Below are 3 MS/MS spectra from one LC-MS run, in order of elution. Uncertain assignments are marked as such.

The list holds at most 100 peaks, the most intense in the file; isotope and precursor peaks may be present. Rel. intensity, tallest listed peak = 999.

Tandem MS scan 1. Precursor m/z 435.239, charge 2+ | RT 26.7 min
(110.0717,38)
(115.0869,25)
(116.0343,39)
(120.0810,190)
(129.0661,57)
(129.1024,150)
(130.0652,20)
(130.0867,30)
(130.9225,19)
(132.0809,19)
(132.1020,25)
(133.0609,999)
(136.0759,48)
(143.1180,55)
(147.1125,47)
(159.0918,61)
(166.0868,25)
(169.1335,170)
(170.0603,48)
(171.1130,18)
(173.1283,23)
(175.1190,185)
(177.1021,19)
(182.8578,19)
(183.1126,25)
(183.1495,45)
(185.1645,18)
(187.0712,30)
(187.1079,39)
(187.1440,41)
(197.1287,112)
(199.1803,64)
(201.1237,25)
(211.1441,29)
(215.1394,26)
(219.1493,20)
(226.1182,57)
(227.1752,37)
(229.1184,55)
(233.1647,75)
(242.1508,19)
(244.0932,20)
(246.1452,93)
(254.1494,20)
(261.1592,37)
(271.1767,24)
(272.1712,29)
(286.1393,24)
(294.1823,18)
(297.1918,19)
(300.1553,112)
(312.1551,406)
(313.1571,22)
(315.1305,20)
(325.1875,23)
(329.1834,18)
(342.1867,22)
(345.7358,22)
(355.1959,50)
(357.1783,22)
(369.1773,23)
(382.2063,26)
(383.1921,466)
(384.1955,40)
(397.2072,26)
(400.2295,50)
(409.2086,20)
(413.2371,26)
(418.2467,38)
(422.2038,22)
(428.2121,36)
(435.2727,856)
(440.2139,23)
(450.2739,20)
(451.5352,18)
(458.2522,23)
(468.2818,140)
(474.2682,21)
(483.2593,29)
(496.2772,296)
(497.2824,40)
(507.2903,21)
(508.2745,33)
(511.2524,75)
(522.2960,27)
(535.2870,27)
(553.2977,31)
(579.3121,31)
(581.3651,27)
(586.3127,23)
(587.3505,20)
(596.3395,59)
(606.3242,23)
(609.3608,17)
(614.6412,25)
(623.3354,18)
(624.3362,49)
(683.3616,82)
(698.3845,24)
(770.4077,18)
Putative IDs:
* EGGLGPINI	fair, 75%
Observed mass: 868.463 Da
Peak identities: 132.1020 is y1; 187.0712 is b2; 229.1184 is y2-NH3; 244.0932 is b3; 246.1452 is y2; 329.1834 is a4; 357.1783 is b4; 483.2593 is a6; 496.2772 is y5-NH3; 497.2824 is y5-NH3 iso1; 511.2524 is b6; 596.3395 is a7; 606.3242 is b7-H2O; 609.3608 is y6-NH3; 624.3362 is b7

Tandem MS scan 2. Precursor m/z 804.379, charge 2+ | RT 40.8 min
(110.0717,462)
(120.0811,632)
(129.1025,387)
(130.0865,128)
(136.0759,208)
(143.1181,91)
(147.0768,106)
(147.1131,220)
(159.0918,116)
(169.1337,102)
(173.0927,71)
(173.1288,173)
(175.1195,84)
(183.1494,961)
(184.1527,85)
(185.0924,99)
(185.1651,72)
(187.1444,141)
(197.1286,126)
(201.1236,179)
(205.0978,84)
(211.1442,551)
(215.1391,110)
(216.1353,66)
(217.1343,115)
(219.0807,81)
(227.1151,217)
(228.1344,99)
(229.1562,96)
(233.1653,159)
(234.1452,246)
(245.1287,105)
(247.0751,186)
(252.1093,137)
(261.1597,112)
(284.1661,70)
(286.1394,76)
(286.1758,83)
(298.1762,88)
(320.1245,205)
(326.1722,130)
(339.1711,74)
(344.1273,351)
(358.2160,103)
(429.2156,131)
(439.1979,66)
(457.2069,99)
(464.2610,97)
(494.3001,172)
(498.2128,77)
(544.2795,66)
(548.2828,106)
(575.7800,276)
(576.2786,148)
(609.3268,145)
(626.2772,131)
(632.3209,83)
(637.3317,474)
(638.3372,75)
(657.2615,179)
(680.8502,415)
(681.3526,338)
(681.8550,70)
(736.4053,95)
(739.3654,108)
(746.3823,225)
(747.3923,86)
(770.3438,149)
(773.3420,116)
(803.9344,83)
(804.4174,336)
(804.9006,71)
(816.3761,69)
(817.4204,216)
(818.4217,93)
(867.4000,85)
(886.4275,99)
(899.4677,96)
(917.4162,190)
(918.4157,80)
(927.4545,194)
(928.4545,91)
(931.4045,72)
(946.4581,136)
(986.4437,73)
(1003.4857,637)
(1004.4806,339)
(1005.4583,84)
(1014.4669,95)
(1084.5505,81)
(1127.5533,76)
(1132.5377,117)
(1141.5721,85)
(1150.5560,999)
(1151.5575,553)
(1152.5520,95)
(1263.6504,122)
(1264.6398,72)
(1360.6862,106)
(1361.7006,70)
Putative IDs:
* FGDFGGQYVPEALHA	good, 95%
Chemical formula: C75H102N18O22
Observed mass: 1606.743 Da
Peak identities: 110.0717 is immonium H; 120.0811 is immonium F; 136.0759 is immonium Y; 205.0978 is b2; 227.1151 is y2; 320.1245 is b3; 637.3317 is y6; 638.3372 is y6 iso1; 736.4053 is y7; 899.4677 is y8; 1084.5505 is y10; 1141.5721 is y11

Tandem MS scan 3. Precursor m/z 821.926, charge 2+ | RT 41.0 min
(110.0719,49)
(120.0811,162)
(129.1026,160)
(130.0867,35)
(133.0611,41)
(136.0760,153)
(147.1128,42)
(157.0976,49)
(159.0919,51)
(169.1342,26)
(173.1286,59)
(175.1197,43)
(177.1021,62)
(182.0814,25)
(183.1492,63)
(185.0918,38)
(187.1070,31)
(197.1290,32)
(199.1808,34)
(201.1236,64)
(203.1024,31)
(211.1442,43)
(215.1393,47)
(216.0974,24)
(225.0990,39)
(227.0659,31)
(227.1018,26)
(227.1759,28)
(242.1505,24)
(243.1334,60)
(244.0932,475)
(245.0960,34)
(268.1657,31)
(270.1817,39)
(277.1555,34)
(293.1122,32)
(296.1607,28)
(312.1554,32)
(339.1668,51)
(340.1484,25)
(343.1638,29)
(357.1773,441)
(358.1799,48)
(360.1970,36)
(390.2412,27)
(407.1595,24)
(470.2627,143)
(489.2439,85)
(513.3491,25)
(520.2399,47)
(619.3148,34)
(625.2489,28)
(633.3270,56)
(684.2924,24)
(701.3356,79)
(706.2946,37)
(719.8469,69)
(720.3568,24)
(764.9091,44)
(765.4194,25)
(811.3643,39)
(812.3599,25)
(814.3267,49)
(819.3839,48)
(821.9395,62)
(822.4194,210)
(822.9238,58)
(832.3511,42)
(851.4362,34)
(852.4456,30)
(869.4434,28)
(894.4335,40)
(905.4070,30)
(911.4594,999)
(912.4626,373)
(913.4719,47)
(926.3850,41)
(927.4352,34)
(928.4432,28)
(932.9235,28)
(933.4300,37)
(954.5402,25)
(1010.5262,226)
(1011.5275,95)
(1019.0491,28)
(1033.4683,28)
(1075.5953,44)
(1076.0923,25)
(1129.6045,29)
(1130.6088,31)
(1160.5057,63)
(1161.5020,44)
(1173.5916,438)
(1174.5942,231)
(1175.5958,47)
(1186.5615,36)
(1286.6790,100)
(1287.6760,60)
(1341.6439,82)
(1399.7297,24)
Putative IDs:
* DQLIYVPLPDENAR	firm, 99%
Chemical formula: C73H115N19O24
Observed mass: 1641.837 Da
Peak identities: 136.0760 is immonium Y; 169.1342 is internal-VP-CO; 175.1197 is y1; 183.1492 is internal-PL-CO; 197.1290 is internal-VP; 199.1808 is internal-LI-CO; 211.1442 is internal-PL; 216.0974 is a2; 227.0659 is b2-NH3; 227.1759 is internal-LI; 242.1505 is internal-QL; 244.0932 is b2; 245.0960 is b2 iso1; 277.1555 is internal-IY; 339.1668 is b3-H2O; 340.1484 is b3-NH3; 357.1773 is b3; 358.1799 is b3 iso1; 360.1970 is y3; 390.2412 is internal-LIY; 470.2627 is b4; 489.2439 is y4; 633.3270 is b5; 684.2924 is y6-NH3; 894.4335 is y8-NH3; 911.4594 is y8; 912.4626 is y8 iso1; 913.4719 is y8 iso2; 1010.5262 is y9; 1011.5275 is y9 iso1; 1173.5916 is y10; 1174.5942 is y10 iso1; 1175.5958 is y10 iso2; 1286.6790 is y11; 1287.6760 is y11 iso1

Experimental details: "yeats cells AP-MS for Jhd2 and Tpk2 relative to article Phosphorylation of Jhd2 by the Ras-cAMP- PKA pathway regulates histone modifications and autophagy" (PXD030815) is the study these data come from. The sample under study is from Saccharomyces cerevisiae. Sample conditions: material: affinity-purified protein complexes from cell lysate; medium: YPD rich medium; time: grown to OD600 1.0; extract: anti-FLAG or IgG bead affinity purification, on-bead trypsin digest. For digestion, trypsin was used. These are HCD spectra acquired on Q Exactive HF.